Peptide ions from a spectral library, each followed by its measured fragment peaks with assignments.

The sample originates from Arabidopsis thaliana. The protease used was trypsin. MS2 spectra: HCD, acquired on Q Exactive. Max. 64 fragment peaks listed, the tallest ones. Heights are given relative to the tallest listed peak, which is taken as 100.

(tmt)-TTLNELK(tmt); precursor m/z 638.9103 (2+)
* 110.073 = 21
* 120.083 = 6
* 136.079 = 5
* 159.094 = 4
* 173.153 = 8
* 175.123 = 4
* 175.160 = 5
* 176.163 = 7
* 186.157 = 4
* 188.163 = 9
* 226.704 = 12
* 226.736 = 12
* 229.171 = 4
* 230.175 = 100 "tag ion"
* 248.184 = 15
* 287.197 = 6
* 303.229 = 7 "a1"
* 315.266 = 7
* 331.225 = 14 "b1"
* 343.261 = 5
* 344.218 = 5
* 376.283 = 53 "y1"
* 388.245 = 5
* 432.275 = 14 "b2"
* 458.286 = 5
* 459.318 = 4
* 489.369 = 17 "y2"
* 517.364 = 4 "a3"
* 545.360 = 10 "b3"
* 576.412 = 4
* 600.403 = 4 "y3-H2O"
* 601.380 = 4
* 608.381 = 4
* 614.379 = 4
* 616.897 = 10
* 617.409 = 5
* 618.414 = 9 "y3"
* 629.387 = 4
* 629.903 = 12 "precursor-H2O^2"
* 630.396 = 19 "precursor-NH3^2"
* 631.391 = 7
* 659.409 = 12 "b4"
* 660.389 = 7
* 723.475 = 7
* 732.461 = 15 "y4"
* 744.425 = 7
* 760.447 = 8 "a5"
* 788.449 = 21 "b5"
* 838.499 = 6
* 845.541 = 11 "y5"
* 901.535 = 11 "b6"
* 917.513 = 4
* 919.536 = 7
* 920.558 = 5
* 946.601 = 15 "y6"
* 1047.639 = 10
* 1048.628 = 6
* 1076.652 = 4
* 1101.667 = 7
* 1102.646 = 5
* 1103.649 = 6
* 1118.678 = 22
* 1119.676 = 49
* 1123.659 = 12
Confidence in the match: 99%

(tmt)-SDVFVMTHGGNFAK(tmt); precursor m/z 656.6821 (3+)
* 110.071 = 100 "imm(H)"
* 118.068 = 22
* 120.080 = 20 "imm(F)"
* 136.075 = 9
* 169.133 = 7
* 175.118 = 13
* 176.158 = 5
* 195.088 = 8
* 226.713 = 30
* 230.169 = 65 "tag ion"
* 246.125 = 10
* 248.180 = 28
* 255.143 = 6
* 274.120 = 36
* 315.257 = 5
* 322.220 = 5
* 329.237 = 5
* 344.210 = 12
* 370.745 = 14
* 373.189 = 26
* 376.274 = 35 "y1"
* 389.180 = 7
* 421.184 = 6
* 429.300 = 12 "y2-H2O"
* 432.228 = 19 "b2"
* 433.295 = 19
* 447.310 = 23 "y2"
* 457.293 = 34
* 480.263 = 6 "y7^2"
* 500.336 = 7
* 509.280 = 5
* 528.332 = 64
* 531.295 = 22 "b3"
* 544.325 = 6
* 546.376 = 7
* 557.387 = 7
* 575.261 = 6
* 594.384 = 6 "y3"
* 629.380 = 45
* 631.320 = 5
* 642.431 = 6
* 643.431 = 35
* 650.352 = 7
* 678.361 = 50 "b4"
* 691.381 = 10
* 739.487 = 10
* 740.484 = 76
* 744.482 = 6
* 749.432 = 11 "a5"
* 763.417 = 9
* 765.441 = 15 "y5"
* 777.433 = 42 "b5"
* 813.452 = 6
* 822.461 = 34 "y6"
* 908.472 = 15 "b6"
* 926.535 = 6
* 942.550 = 5
* 959.519 = 8 "y7"
* 965.502 = 6
* 991.510 = 7 "b7-H2O"
* 1009.521 = 10 "b7"
* 1154.613 = 15
* 1156.621 = 14
* 1157.644 = 6
Confidence in the match: 99%

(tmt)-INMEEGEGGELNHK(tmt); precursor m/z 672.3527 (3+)
* 110.072 = 49 "imm(H)"
* 159.079 = 6 "int(EG-CO)"
* 175.121 = 16
* 176.161 = 6
* 187.072 = 23 "int(EG)"
* 221.131 = 8
* 226.704 = 23
* 226.735 = 24
* 229.168 = 10
* 230.172 = 100 "tag ion"
* 230.199 = 7
* 244.096 = 12 "int(GEG)"
* 248.184 = 12
* 257.173 = 42 "y2^2"
* 297.169 = 20
* 305.683 = 12 "y3-NH3^2"
* 315.261 = 9 "a1"
* 329.240 = 9
* 343.257 = 16 "b1"
* 370.738 = 11 "y4^2"
* 376.278 = 86 "y1"
* 423.718 = 7
* 455.260 = 7 "y6-NH3^2"
* 457.299 = 27 "b2"
* 492.279 = 6 "y7^2"
* 513.339 = 50 "y2"
* 533.314 = 7
* 560.346 = 8 "a3"
* 571.366 = 8
* 588.343 = 25 "b3"
* 589.367 = 7
* 610.358 = 10 "y3-NH3"
* 627.384 = 34 "y3"
* 639.884 = 8
* 666.679 = 7 "precursor-NH3^3"
* 667.022 = 7 "precursor-NH3^3 13C"
* 689.395 = 6 "a4"
* 693.401 = 8
* 694.404 = 10
* 717.385 = 46 "b4"
* 739.486 = 8
* 740.470 = 15 "y4"
* 757.434 = 7
* 809.400 = 6
* 818.454 = 15
* 846.433 = 28 "b5"
* 903.451 = 28 "b6"
* 904.472 = 12
* 966.543 = 5 "y7-NH3"
* 971.556 = 6
* 983.557 = 7 "y7"
* 1004.497 = 6 "a7"
* 1032.491 = 20 "b7"
* 1033.509 = 10 "b7 13C"
* 1089.516 = 8 "b8"
* 1146.531 = 19 "b9"
* 1147.552 = 7 "b9 13C"
* 1169.615 = 7 "y9"
* 1170.634 = 9 "y9 13C"
* 1187.661 = 15
* 1189.694 = 15
* 1247.604 = 8
* 1275.585 = 27 "b10"
* 1298.640 = 5 "y10"
Confidence in the match: 99%

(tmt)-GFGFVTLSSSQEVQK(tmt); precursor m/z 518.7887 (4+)
* 120.080 = 52 "imm(F)"
* 133.043 = 8
* 136.075 = 15
* 152.107 = 8
* 169.134 = 5
* 175.071 = 5 "int(SS)"
* 175.119 = 11
* 183.112 = 11 "int(VT-H2O)"
* 187.143 = 21 "int(TL-CO)"
* 201.124 = 10 "int(VT)"
* 215.138 = 11 "int(TL)"
* 216.098 = 11 "int(SQ)"
* 226.081 = 5
* 226.699 = 13
* 226.731 = 44
* 230.169 = 58 "tag ion"
* 231.097 = 6
* 241.081 = 6
* 243.665 = 7
* 244.093 = 7
* 244.156 = 6 "y2-NH3^2"
* 248.180 = 13
* 258.110 = 6 "int(QE)"
* 284.159 = 6
* 285.156 = 7
* 332.686 = 6
* 343.253 = 6
* 345.141 = 6 "int(SQE)"
* 357.178 = 5 "int(QEV)"
* 376.274 = 87 "y1"
* 377.226 = 8
* 404.225 = 12
* 410.729 = 8
* 419.735 = 7
* 434.256 = 8 "b2"
* 447.308 = 8
* 460.748 = 9
* 471.313 = 17
* 486.317 = 20 "y2-H2O"
* 487.309 = 32 "y2-NH3"
* 489.784 = 11
* 491.279 = 40 "b3"
* 504.332 = 100 "y2"
* 542.347 = 5
* 546.329 = 8
* 602.874 = 7
* 603.403 = 25 "y3"
* 610.351 = 36 "a4"
* 617.304 = 7
* 638.347 = 85 "b4"
* 664.366 = 22
* 668.381 = 7
* 670.398 = 8
* 709.428 = 6 "a5"
* 721.386 = 5
* 732.440 = 13 "y4"
* 733.454 = 5 "y4 13C"
* 737.420 = 27 "b5"
* 795.448 = 6
* 820.455 = 24 "b6-H2O"
* 821.440 = 9
* 838.465 = 18 "b6"
* 954.510 = 6
* 1438.993 = 5
Confidence in the match: 99%

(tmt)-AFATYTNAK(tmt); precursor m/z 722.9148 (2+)
* 110.071 = 5
* 120.081 = 3 "imm(F)"
* 136.076 = 4 "imm(Y)"
* 173.150 = 6
* 175.119 = 5
* 175.157 = 5
* 186.154 = 4
* 188.160 = 9
* 226.720 = 24
* 230.170 = 100 "tag ion"
* 248.181 = 7
* 249.097 = 4
* 273.212 = 24 "a1"
* 277.092 = 8
* 301.207 = 46 "b1"
* 376.276 = 30 "y1"
* 420.279 = 12 "a2"
* 447.312 = 19 "y2"
* 448.275 = 31 "b2"
* 459.276 = 6
* 460.276 = 6
* 491.318 = 8 "a3"
* 519.313 = 28 "b3"
* 544.336 = 3 "y3-NH3"
* 561.357 = 17 "y3"
* 576.342 = 6
* 592.367 = 5 "a4"
* 595.350 = 7
* 602.352 = 6 "b4-H2O"
* 605.328 = 3
* 618.385 = 3
* 620.361 = 26 "b4"
* 622.344 = 5
* 623.343 = 15
* 657.384 = 4
* 662.405 = 21 "y4"
* 694.401 = 5
* 700.410 = 4
* 700.901 = 5
* 701.405 = 5
* 713.904 = 5 "precursor-H2O^2"
* 714.405 = 11 "precursor-NH3^2"
* 755.425 = 9 "a5"
* 765.412 = 5 "b5-H2O"
* 783.427 = 12 "b5"
* 825.469 = 17 "y5"
* 840.452 = 3
* 884.474 = 12 "b6"
* 926.510 = 21 "y6"
* 970.510 = 4 "a7"
* 980.519 = 4
* 997.555 = 14 "y7"
* 998.528 = 16 "b7"
* 1069.552 = 9 "b8"
* 1087.568 = 6
* 1144.618 = 15 "y8"
* 1215.662 = 10
* 1268.675 = 3
* 1269.686 = 5
* 1270.673 = 6
* 1272.692 = 6
* 1286.696 = 15
* 1287.695 = 33
* 1291.677 = 9
Confidence in the match: 90%

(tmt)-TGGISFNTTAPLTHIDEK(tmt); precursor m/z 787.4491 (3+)
* 110.073 = 62 "imm(H)"
* 120.083 = 100 "imm(F)"
* 136.078 = 18
* 166.057 = 29
* 173.096 = 14 "int(TA)"
* 175.123 = 20
* 183.152 = 18 "int(PL-CO)"
* 185.096 = 16
* 211.148 = 17 "int(PL)"
* 216.102 = 11 "int(NT)"
* 223.159 = 14
* 226.720 = 76
* 230.174 = 75 "tag ion"
* 232.144 = 15
* 237.094 = 21
* 248.185 = 31
* 312.199 = 10 "int(PLT)"
* 360.124 = 12
* 365.716 = 11
* 376.280 = 37 "y1"
* 386.221 = 21
* 417.149 = 11
* 420.146 = 10
* 433.304 = 11
* 435.757 = 13 "y5^2"
* 436.258 = 17
* 445.267 = 10 "b3"
* 504.787 = 11
* 505.329 = 45 "y2"
* 527.792 = 11
* 530.361 = 10 "a4"
* 536.795 = 22
* 558.353 = 22 "b4"
* 574.321 = 12
* 575.321 = 12
* 591.353 = 21 "y8^2"
* 620.356 = 76 "y3"
* 627.376 = 18 "b5-H2O"
* 630.352 = 18
* 645.386 = 48 "b5"
* 673.419 = 23
* 729.424 = 17
* 730.427 = 20
* 733.442 = 65 "y4"
* 758.339 = 12
* 774.454 = 13 "b6-H2O"
* 792.462 = 32 "b6"
* 870.504 = 31 "y5"
* 906.519 = 34 "b7"
* 907.510 = 20 "b7 13C"
* 971.560 = 21 "y6"
* 972.560 = 21 "y6 13C"
* 979.564 = 10 "a8"
* 988.511 = 11
* 1007.546 = 15 "b8"
* 1052.571 = 12
* 1059.550 = 23
* 1080.605 = 11 "a9"
* 1108.608 = 18 "b9"
* 1109.596 = 15 "b9 13C"
* 1151.642 = 10 "a10"
* 1179.647 = 28 "b10"
* 1180.619 = 37
* 1181.700 = 36 "y8"
Confidence in the match: 99%